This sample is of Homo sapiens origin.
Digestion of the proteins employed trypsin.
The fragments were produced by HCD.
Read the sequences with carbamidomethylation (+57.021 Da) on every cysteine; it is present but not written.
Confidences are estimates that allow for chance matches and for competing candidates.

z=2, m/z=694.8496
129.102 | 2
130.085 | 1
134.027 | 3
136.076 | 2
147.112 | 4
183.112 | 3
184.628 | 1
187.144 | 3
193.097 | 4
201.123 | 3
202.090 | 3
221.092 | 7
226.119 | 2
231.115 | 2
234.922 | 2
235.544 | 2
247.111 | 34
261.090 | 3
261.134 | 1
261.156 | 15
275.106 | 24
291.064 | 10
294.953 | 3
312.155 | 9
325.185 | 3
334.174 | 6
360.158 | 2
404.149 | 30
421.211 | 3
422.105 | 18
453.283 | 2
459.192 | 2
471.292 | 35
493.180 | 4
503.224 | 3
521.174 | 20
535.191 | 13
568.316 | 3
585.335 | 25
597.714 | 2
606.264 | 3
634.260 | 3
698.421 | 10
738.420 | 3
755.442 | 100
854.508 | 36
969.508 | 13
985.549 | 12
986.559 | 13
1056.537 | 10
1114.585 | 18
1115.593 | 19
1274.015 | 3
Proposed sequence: ICEMVGINPLNK selected as M+1
Confidence: strong
Also possible: none in contention
Modifications: only the fixed ones; Matched intensity: 55%; Cleavages seen: 9 of 11; Source protein: C-type lectin domain family 4 member E (CLEC4E, Q9ULY5); Protein positions: 204-215; Organism: Homo sapiens; Measured neutral mass: 1387.685 Da (M+1 peak); Order not fixed by the main ion series: I1-C2, P9-L10
Assignments: y1 at 147.112, y2 at 261.156, y4 at 471.292, y5 at 585.335, y6 at 698.421, y7 at 755.442, y8 at 854.508, y9 at 985.549, y10 at 1114.585, y1-H2O at 129.102, y1-NH3 at 130.085, y4-H2O at 453.283, y7-NH3 at 738.420, int(MV) at 231.115, int(EM) at 261.090, int(INP) at 325.185, int(EMV) at 360.158, y9 iso1 at 986.559, y10 iso1 at 1115.593